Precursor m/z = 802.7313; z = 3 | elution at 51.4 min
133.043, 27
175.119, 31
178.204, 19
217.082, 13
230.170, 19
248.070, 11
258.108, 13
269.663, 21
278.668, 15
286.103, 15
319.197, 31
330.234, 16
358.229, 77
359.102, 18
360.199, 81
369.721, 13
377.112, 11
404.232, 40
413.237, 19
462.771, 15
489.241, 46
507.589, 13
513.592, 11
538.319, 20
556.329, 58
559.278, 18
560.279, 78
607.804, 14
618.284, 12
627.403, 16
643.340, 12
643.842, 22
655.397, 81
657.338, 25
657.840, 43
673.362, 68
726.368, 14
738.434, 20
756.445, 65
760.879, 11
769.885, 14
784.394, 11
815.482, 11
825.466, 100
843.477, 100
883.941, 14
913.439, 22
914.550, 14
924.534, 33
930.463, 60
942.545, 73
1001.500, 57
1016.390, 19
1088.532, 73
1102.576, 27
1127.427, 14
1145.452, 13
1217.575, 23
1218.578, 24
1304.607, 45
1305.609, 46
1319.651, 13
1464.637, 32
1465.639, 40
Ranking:
  (tmt)-QPTVTSVC(cam)SESAQELAEGQR (prob. 99%)
PTMs: a TMT 6/10/11-plex tag on the N-terminus and carbamidomethylation on C8
Chemical formula: C95[13C]4H165N28[15N]O38S
Theoretical neutral mass: 2405.1696 Da
Mass error: +1.0 ppm
Backbone bonds with an ion: 16 of 19
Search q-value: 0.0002
Protein match: PDZ and LIM domain protein 5 (Pdlim5, Q8CI51)
Species: Mus musculus
Precursor neutral mass: 2405.172 Da
Ion assignments: 175.119 [y(1)]; 360.199 [y(3)]; 489.241 [y(4)]; 560.279 [y(5)]; 673.362 [y(6)]; 930.463 [y(8)]; 1001.500 [y(9)]; 1088.532 [y(10)]; 1217.575 [y(11)]; 1304.607 [y(12)]; 1464.637 [y(13)]; 358.229 [b(1)]; 556.329 [b(3)]; 655.397 [b(4)]; 756.445 [b(5)]; 843.477 [b(6)]; 942.545 [b(7)]; 1102.576 [b(8)]; 784.394 [y(7)-H2O]; 913.439 [y(8)-NH3]; 538.319 [b(3)-H2O]; 738.434 [b(5)-H2O]; 825.466 [b(6)-H2O]; 924.534 [b(7)-H2O]; 330.234 [a(1)]; 627.403 [a(4)]; 815.482 [a(6)]; 914.550 [a(7)]; 217.082 [internal SE]; 248.070 [internal C(cam)S]; 258.108 [internal QE]; 359.102 [internal C(cam)SE-H2O]; 377.112 [internal C(cam)SE]; 133.043 [imm(C(cam))]; 230.170 [tag ion]; 1218.578 [y(11) 13C]; 1305.609 [y(12) 13C]; 1465.639 [y(13) 13C]

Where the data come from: organism=Mus musculus. Recorded for this sample: run type: fraction series; material: liver; genotype: Hlcs floxed; time: 24 h fasted; tmt mix: eGFP-injected control and iCre-injected Hlcs liver knockout; fraction: 10. The digesting enzyme was trypsin. Instrument used: Orbitrap Fusion Lumos. Fragmentation used: HCD.